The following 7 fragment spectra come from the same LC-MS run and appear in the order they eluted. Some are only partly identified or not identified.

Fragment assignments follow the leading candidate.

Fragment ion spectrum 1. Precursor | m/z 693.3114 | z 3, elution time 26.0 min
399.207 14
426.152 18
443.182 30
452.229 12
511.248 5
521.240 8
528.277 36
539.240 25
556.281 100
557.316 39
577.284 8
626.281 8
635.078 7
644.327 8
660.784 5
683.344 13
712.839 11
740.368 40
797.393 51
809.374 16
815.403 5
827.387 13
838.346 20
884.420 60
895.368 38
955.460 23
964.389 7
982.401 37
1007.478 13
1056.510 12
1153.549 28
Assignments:
* 443.182 = b5+
* 528.277 = a6+
* 539.240 = b6-NH3+
* 556.281 = b6+
* 577.284 = y13-H3PO4++
* 626.281 = y13++
* 660.784 = y14-H2O++
* 683.344 = y7-H3PO4+
* 712.839 = y16-H3PO4++
* 740.368 = b8+
* 797.393 = y9-H3PO4+
* 809.374 = b9-H2O+
* 827.387 = b9+
* 838.346 = y8+
* 884.420 = y10-H3PO4+
* 895.368 = y9+
* 955.460 = y11-H3PO4+
* 964.389 = y10-H2O+
* 982.401 = y10+
* 1007.478 = b11-H2O+
* 1056.510 = y12-H3PO4+
* 1153.549 = y13-H3PO4+
Peptide: PSSGNIPSSPTASGGGS[Phospho]PTSPR
Confidence: highly likely

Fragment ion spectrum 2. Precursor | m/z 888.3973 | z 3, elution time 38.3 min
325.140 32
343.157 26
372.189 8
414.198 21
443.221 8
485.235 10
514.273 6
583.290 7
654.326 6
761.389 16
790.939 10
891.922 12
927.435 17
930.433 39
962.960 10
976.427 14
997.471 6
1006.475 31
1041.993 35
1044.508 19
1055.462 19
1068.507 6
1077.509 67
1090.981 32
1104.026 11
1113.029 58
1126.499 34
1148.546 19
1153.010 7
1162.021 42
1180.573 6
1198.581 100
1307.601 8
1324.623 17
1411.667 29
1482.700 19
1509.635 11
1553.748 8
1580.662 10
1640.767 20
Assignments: none made
Peptide: S[Phospho]HESNAPGSAGGQASEKPREGTGKSR with an M+1 precursor
Confidence: less likely
Not ruled out: PVGRIEC[Carbamidomethyl]PSSPSFPRDIS[Phospho]HEC[Carbamidomethyl]R - less likely

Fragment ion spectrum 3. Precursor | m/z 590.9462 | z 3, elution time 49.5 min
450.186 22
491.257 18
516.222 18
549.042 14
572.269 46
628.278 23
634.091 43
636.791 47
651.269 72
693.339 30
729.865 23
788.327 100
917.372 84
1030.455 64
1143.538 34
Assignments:
* 450.186 = y7-H2O++
* 572.269 = y9++
* 628.278 = y10-NH3++
* 636.791 = y10++
* 651.269 = y5+
* 693.339 = y11++
* 788.327 = y6+
* 917.372 = y7+
* 1030.455 = y8+
* 1143.538 = y9+
Peptide: GGAEALELLEHC[Carbamidomethyl]GVC[Carbamidomethyl]R
Confidence: highly likely

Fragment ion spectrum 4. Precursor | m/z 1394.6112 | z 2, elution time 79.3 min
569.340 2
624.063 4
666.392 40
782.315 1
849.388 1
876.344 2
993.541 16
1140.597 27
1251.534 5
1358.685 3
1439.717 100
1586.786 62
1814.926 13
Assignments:
* 569.340 = y5+
* 666.392 = y6+
* 876.344 = b8-H3PO4+
* 993.541 = y9+
* 1140.597 = y10+
* 1251.534 = b11-H3PO4+
* 1439.717 = y13+
* 1586.786 = y14+
Peptide: SFDQDS[Phospho]DVDIFPSDFPTEPPSLPR
Confidence: about even
Not ruled out: S[Phospho]FDQDSDVDIFPSDFPTEPPSLPR - about even

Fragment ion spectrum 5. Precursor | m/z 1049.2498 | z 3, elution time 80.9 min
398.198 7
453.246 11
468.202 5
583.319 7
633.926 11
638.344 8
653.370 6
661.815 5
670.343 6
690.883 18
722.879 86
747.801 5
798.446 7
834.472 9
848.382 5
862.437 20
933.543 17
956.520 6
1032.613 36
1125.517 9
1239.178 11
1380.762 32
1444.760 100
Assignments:
* 653.370 = y5+
* 690.883 = y12++
* 1239.178 = y22++
* 1380.762 = y12+
Peptide: LNDLVLENKLIALGEENATLKAELLS[Phospho]LK with an M+1 precursor
Confidence: less likely
Not ruled out: LNDLVLENKLIALGEENAT[Phospho]LKAELLSLK with an M+1 precursor - less likely

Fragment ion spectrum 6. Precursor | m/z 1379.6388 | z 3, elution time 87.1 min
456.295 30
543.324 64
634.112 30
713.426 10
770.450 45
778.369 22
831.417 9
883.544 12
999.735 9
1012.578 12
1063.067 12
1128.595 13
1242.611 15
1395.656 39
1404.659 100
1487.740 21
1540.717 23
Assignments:
* 456.295 = y4+
* 543.324 = y5+
* 713.426 = y7+
* 770.450 = y8+
* 831.417 = b9+
* 883.544 = y9+
* 1012.578 = y10+
* 1242.611 = y12+
* 1540.717 = y15-H3PO4+
Peptide: AGSSSLTQVTDLAPSLHDLDNIFDNS[Phospho]DDDELGAVSPALR with an M+1 precursor
Confidence: about even
Not ruled out: AGSSSLTQVTDLAPS[Phospho]LHDLDNIFDNSDDDELGAVSPALR with an M+1 precursor - less likely

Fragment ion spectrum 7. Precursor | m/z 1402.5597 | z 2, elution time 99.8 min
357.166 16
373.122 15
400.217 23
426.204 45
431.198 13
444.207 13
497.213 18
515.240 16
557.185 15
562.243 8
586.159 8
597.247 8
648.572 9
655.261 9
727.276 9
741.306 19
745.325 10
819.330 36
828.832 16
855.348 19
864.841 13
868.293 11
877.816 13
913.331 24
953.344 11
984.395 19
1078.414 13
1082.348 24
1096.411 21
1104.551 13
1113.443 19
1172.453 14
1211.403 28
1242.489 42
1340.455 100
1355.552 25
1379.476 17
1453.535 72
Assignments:
* 400.217 = y4-H2O+
* 431.198 = internal MALD
* 444.207 = internal LDQS
* 515.240 = y5-H2O+
* 741.306 = b8-H3PO4+
* 855.348 = b9-H3PO4+
* 953.344 = b9+
* 984.395 = b10-H3PO4+
* 1082.348 = b10+
* 1113.443 = b11-H3PO4+
* 1211.403 = b11+
* 1242.489 = b12-H3PO4+
* 1340.455 = b12+
* 1355.552 = b13-H3PO4+
* 1453.535 = b13+
Peptide: ALGGEDS[Phospho]ENEEELGDEAMMALDQSLA
Confidence: about even

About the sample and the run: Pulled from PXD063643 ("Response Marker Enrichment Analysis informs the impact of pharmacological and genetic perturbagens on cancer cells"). Material from Homo sapiens was analysed. This study builds and validates an enrichment method, Response Marker Enrichment Analysis, for inferring the effects of drugs on cancer cells from proteomics data. In this phosphoproteomics set, three acute myeloid leukaemia cell lines (P31/FUJ, MV4-11, HL-60) were treated with cytarabine for 2, 6 or 24 hours or left as controls, in triplicate, to build compound activity marker signatures. Recorded for this sample: strain: MV4-11; material: acute myeloid leukaemia cell line cells; health: acute myeloid leukaemia; treatment: cytarabine; dose: 2 µM; time: 24 h; extract: phosphopeptide enrichment (TiO2). Peptides were generated by digestion with trypsin. These spectra were measured on Q Exactive.